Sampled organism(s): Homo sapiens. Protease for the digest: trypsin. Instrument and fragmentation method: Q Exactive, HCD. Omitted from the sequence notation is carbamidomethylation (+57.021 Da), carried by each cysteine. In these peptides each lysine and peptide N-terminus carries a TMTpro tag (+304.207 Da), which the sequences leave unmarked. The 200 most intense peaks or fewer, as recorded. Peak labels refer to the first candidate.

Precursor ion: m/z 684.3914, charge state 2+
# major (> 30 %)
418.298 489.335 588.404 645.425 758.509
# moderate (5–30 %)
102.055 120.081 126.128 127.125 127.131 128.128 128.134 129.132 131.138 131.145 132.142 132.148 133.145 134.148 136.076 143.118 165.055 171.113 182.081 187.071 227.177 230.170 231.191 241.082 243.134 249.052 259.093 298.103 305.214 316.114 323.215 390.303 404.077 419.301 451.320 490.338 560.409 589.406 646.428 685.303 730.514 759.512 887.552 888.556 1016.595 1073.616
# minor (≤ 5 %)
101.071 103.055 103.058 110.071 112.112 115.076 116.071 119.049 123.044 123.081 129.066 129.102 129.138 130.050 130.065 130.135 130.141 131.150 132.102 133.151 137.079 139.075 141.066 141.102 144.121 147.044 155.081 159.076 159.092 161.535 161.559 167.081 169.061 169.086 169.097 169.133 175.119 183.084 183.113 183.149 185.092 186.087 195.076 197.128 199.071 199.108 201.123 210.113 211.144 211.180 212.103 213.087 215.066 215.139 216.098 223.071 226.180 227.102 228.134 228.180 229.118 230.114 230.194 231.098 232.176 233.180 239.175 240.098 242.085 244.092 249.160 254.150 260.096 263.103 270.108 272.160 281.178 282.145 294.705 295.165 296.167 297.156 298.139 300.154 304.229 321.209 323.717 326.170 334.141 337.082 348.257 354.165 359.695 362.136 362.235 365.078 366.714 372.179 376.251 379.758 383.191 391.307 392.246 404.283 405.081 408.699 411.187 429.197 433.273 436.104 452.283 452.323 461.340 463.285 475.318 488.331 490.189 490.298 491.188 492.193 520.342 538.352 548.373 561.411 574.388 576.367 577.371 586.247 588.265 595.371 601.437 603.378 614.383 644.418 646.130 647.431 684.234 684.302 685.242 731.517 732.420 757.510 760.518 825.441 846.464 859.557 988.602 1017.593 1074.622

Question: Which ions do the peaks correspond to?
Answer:
ion	m/z
immonium E	102.055
immonium E isotope	103.058
tag reporter	126.128
tag reporter	127.125
tag reporter	127.131
tag reporter	128.128
tag reporter	128.134
tag reporter	129.132
tag reporter	129.138
tag reporter	130.135
tag reporter	130.141
tag reporter	131.138
tag reporter	131.145
tag reporter	131.150
tag reporter	132.142
tag reporter	132.148
tag reporter	133.145
tag reporter	133.151
tag reporter	134.148
immonium Y	136.076
immonium Y isotope	137.079
internal AV-CO	143.118
internal AV-CO isotope	144.121
internal EG-CO	159.076
internal EG-H2O	169.061
internal AV	171.113
y1+	182.081
y1+ isotope	183.084
internal EG	187.071
internal LE-CO	215.139
internal AVG	228.134
internal EE-CO	231.098
internal EE-H2O	241.082
internal EE-H2O isotope	242.085
internal LE	243.134
internal EE	259.093
internal EE isotope	260.096
internal GLE-H2O	282.145
y2+	295.165
y2+ isotope	296.167
internal EEG-H2O	298.103
internal GLE	300.154
cleaved tag	305.214
internal EEG	316.114
internal LEE-H2O	354.165
internal LEE	372.179
a1+	390.303
a1+ isotope	391.307
b1+	418.298
b1+ isotope	419.301
internal GLEE	429.197
a2+	461.340
b2+	489.335
b2+ isotope	490.338
a3+	560.409
a3+ isotope	561.411
b3+	588.404
b3+ isotope	589.406
b4+	645.425
b4+ isotope	646.428
b4+ 2nd isotope	647.431
a5+	730.514
a5+ isotope	731.517
b5+	758.509
b5+ isotope	759.512
b5+ 2nd isotope	760.518
a6+	859.557
b6+	887.552
b6+ isotope	888.556
a7+	988.602
b7+	1016.595
b7+ isotope	1017.593
b8+	1073.616
b8+ isotope	1074.622

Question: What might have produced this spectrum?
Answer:
1) IAVGLEEGLY | 0.99

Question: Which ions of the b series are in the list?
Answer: b1, b2, b3, b4, b5, b6, b7 and b8.

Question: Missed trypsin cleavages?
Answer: None present.

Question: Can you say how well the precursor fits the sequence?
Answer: Expected m/z 684.3907; deviation +1.0 ppm.

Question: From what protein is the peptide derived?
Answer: Serine/threonine-protein kinase MRCK beta (CDC42BPB, Q9Y5S2), residues 1254 to 1263.